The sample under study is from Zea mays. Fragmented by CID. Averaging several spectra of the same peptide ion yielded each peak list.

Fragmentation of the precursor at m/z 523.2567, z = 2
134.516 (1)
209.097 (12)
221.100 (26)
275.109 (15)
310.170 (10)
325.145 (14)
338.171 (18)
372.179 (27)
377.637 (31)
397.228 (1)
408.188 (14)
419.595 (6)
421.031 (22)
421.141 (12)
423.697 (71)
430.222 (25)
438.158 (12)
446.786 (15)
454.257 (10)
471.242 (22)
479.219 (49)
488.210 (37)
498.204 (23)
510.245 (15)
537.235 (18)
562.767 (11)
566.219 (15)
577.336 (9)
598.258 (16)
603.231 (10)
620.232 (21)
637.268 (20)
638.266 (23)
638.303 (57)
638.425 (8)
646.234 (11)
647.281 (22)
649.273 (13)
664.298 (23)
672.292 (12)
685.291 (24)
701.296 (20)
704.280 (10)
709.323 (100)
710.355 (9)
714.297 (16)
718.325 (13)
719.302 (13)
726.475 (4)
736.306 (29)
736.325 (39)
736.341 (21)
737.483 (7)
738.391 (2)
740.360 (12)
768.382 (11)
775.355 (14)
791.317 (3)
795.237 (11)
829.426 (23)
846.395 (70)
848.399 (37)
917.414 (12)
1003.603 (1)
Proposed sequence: AQHANDVYK
Posterior probability: 98%
Modified residues: none
Molecular formula: C45H68N14O15
Theoretical neutral mass: 1044.4989 Da
Bonds covered: 5 of 8
Stretches of unproven order: A1-Q2, N5-D6, Y8-K9
Explained peaks: 310.170: y2; 408.188: b4; 423.697: y7(2+); 479.219: y8-NH3(2+); 620.232: b6-NH3; 637.268: b6; 638.303: y5; 709.323: y6; 718.325: b7-H2O; 719.302: b7-NH3; 736.341: b7; 846.395: y7